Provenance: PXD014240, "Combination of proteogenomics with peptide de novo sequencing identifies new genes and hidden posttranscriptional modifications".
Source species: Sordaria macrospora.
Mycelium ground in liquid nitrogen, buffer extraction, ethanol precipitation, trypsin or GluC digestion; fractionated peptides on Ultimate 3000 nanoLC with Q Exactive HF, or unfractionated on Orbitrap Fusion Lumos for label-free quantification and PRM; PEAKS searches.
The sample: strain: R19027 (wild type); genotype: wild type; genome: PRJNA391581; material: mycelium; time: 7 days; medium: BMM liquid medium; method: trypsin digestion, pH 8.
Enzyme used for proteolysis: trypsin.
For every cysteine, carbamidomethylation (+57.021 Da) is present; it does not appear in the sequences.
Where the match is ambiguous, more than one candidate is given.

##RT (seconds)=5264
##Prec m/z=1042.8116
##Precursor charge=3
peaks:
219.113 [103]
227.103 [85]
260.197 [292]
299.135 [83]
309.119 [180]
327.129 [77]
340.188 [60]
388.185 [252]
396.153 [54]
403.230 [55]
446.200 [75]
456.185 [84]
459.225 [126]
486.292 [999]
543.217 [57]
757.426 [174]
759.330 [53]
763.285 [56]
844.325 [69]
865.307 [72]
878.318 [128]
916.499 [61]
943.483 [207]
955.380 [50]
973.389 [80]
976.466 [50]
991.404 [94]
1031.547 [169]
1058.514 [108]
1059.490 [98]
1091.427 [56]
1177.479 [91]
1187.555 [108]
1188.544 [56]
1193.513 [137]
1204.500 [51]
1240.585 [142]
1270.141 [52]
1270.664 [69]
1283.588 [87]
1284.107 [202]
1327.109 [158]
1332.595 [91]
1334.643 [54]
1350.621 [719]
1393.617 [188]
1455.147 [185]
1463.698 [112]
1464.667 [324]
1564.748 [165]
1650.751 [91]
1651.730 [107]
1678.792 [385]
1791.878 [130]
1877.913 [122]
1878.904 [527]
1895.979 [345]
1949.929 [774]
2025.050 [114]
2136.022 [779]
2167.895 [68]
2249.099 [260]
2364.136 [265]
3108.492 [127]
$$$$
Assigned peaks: 260.20 -> y2; 486.29 -> y4; 757.43 -> y6; 943.48 -> y8; 1058.51 -> y9; 1187.56 -> y10; 1350.62 -> y11; 1463.70 -> y12; 1564.75 -> y13; 1678.79 -> y14; 1791.88 -> y15; 1878.90 -> y16; 1949.93 -> y17; 2136.02 -> y18; 2249.10 -> y19; 2364.14 -> y20; 1283.59 -> y22(2+); 1327.11 -> y23(2+); 219.11 -> b2; 763.29 -> b8; 878.32 -> b9; 991.40 -> b10; 1177.48 -> b11; 1332.60 -> y11-H2O; 456.19 -> b5-H2O; 543.22 -> b6-H2O; 973.39 -> b10-H2O; 227.10 -> int(PE); 327.13 -> int(AN(-17.03)GT); 340.19 -> int(PEL)
Interpretation: FAN(-17.03)GTSSDDLWASINTIYEDADRDPELK 70%